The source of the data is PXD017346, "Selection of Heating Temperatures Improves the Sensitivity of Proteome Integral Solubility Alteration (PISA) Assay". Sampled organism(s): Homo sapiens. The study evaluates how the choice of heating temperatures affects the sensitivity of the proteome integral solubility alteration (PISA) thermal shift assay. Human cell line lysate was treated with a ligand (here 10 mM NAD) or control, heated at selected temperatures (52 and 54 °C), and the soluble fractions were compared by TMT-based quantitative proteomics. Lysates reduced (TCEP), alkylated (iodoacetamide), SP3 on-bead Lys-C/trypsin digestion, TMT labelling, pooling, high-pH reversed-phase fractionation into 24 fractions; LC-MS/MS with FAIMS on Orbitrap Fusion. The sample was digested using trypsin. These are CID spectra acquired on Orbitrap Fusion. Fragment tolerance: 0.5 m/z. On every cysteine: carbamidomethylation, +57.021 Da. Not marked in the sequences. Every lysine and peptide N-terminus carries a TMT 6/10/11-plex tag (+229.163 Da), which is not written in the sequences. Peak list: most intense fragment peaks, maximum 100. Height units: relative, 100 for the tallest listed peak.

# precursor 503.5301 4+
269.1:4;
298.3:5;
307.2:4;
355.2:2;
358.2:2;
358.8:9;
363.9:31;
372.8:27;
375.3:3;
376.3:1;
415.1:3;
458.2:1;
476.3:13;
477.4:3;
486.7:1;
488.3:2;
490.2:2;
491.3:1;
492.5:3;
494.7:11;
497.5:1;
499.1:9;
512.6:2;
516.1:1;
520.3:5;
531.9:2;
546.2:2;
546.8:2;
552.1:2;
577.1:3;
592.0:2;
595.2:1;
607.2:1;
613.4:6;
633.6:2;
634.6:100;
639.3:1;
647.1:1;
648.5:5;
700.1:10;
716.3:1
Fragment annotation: 375.3 = y3, 476.3 = y4, 613.4 = y5, 307.2 = y5²⁺, 372.8 = y6²⁺, 592.0 = y10²⁺, 648.5 = y11²⁺, 358.8 = b4²⁺, 520.3 = b7²⁺, 577.1 = b8²⁺, 634.6 = b9²⁺, 700.1 = b10²⁺, 477.4 = y4 13C
Proposed sequence: RNTDLPLLDMHTVTR - 99%
Precursor mass error: +1.5 ppm
Matched intensity: 66%
Taxon: Homo sapiens
Measured neutral mass: 2010.091 Da